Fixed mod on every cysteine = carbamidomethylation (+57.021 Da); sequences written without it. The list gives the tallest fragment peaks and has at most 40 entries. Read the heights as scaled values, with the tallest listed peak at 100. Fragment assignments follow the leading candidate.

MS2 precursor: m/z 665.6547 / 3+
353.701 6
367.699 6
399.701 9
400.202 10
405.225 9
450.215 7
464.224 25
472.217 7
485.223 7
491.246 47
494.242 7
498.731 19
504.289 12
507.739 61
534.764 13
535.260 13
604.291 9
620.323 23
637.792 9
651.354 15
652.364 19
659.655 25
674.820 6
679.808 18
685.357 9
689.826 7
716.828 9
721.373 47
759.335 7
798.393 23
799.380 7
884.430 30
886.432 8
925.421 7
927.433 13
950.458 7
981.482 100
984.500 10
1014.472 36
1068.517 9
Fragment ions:
y4+: 450.215
y6+ +GI: 620.323
y7+ +T: 721.373
y8+ +Y: 884.430
y9+ +P: 981.482
y9++: 491.246
y10+ +S: 1068.517
y10++: 534.764
b4+: 405.225
b5+ +V: 504.289
b6+ +F: 651.354
b7+ +M(+15.99): 798.393
b7++: 399.701
b8+ +E: 927.433
b8++: 464.224
b9+ +S: 1014.472
b9++: 507.739
b11++ +PY: 637.792
b13++ +TG: 716.828
b9-H2O++: 498.731
parent-H2O+++: 659.655
Peptide call: APHVVFM(+15.99)ESPYTGIESSK (99%)
PTMs: oxidation on M7
Chemical formula: C89H135N21O29S
Mass error: -1.6 ppm
Explained intensity: 76%
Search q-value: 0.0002
Species: Mycobacterium phage
Observed mass: 1993.942 Da
Order taken from the database: A1-V4, E15-K18

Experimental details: Biological source: Mycobacterium phage Bxb1. Peptides were produced with trypsin as the protease. MS used: timsTOF Pro 2.